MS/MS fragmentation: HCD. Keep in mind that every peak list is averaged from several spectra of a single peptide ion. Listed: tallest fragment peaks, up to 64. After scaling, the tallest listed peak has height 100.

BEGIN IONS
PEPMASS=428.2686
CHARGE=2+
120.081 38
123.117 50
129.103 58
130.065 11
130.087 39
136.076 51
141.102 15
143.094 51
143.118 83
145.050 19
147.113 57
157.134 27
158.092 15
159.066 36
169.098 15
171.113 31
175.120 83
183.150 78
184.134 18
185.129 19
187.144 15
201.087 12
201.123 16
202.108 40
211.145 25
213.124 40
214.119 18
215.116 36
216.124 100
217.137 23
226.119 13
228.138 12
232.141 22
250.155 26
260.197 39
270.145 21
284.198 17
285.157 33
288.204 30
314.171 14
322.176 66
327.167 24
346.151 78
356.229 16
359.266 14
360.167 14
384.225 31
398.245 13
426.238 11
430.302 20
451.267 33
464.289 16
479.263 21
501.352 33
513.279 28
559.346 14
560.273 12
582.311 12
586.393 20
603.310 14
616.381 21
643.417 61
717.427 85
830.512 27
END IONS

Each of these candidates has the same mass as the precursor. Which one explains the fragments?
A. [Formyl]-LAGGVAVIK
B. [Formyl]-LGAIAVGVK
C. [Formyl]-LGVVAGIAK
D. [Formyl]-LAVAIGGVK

[Formyl]-LAGGVAVIK, listed as A. Matching b and y ions: 10 for A, 3 for B, 1 for C and 3 for D.

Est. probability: 99%
Labelled peaks: 129.10 y1-H2O, 130.09 y1-NH3, 147.11 y1, 185.13 a2, 213.12 b2, 260.20 y2, 270.15 b3, 327.17 b4, 359.27 y3, 398.25 a5, 426.24 b5, 430.30 y4, 479.26 b6-H2O, 586.39 y6, 643.42 y7